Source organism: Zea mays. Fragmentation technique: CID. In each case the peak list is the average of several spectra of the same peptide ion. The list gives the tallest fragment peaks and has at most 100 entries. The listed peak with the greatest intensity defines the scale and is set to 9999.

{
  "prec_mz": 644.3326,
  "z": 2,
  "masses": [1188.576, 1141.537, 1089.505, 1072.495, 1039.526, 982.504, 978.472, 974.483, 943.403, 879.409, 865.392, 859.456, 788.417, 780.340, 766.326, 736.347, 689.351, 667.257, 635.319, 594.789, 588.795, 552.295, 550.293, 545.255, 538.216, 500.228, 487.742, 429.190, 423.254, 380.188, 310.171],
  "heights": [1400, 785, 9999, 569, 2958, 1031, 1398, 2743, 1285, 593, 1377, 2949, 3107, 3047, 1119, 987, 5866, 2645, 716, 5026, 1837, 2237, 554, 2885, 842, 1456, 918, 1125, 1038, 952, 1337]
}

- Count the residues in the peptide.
  A total of 11 residues.

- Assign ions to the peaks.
  y2+	310.171
internal HEL	380.188
y3+	423.254
b4+	429.190
y8++	487.742
b5+	500.228
y9++	545.255
y4+	552.295
y10++	594.789
p-H2O++	635.319
y5+	689.351
b7+	736.347
y6+	788.417
y7+	859.456
b8+	865.392
y8+	974.483
b9+	978.472
y9+	1089.505
b10+	1141.537
y10+	1188.576

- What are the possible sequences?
  VVDDAVHELYK, confident, 99%

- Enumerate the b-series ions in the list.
  b4, b5, b7, b8, b9 and b10.